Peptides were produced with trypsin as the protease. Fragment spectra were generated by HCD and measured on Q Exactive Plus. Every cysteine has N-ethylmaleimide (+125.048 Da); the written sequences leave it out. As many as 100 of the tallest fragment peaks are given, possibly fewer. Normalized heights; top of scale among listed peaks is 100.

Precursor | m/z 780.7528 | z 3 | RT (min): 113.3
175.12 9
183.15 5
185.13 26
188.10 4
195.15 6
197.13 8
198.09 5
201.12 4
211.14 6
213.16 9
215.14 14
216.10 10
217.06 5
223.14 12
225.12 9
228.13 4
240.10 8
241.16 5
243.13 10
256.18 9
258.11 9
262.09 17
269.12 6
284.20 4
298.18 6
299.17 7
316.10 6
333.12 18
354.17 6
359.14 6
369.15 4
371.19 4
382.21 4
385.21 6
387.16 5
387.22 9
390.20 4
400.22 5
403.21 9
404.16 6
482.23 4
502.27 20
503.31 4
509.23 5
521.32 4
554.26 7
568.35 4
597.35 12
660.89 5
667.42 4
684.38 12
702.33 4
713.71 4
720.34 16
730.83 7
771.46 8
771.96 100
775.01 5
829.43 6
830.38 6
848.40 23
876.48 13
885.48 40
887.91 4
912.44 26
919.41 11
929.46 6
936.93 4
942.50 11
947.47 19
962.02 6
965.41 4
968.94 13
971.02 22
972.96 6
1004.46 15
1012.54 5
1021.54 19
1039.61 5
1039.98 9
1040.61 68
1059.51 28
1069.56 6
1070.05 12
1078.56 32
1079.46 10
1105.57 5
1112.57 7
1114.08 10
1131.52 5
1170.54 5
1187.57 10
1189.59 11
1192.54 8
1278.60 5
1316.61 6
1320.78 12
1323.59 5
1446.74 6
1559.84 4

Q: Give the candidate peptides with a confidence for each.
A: LANTGNPIIEKEIVQW[+31.9898]VNNR
Confidence in the match: 90%

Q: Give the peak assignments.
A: 175.12 y1, 185.13 b2, 269.12 internal GNP, 299.17 b3, 382.21 b4-H2O, 387.16 internal NTGN, 400.22 b4, 403.21 y3, 502.27 y4, 554.26 b6-NH3, 720.34 y5, 848.40 y6, 885.48 y14(2+), 942.50 y15(2+), 947.47 y7, 962.02 y16-H2O(2+), 971.02 y16(2+), 1012.54 y17-H2O(2+), 1021.54 y17(2+), 1069.56 y18-H2O(2+), 1070.05 y18-NH3(2+), 1078.56 y18(2+), 1105.57 y19-NH3(2+), 1114.08 y19(2+), 1189.59 y9, 1446.74 y11

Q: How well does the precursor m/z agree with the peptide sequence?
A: Theoretical m/z = 780.7484, thus error = +5.6 ppm.

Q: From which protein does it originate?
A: SD23213p (Fim-RD, D0IQI3), residues 507 to 526; the same sequence is also encoded elsewhere (other genes: 1).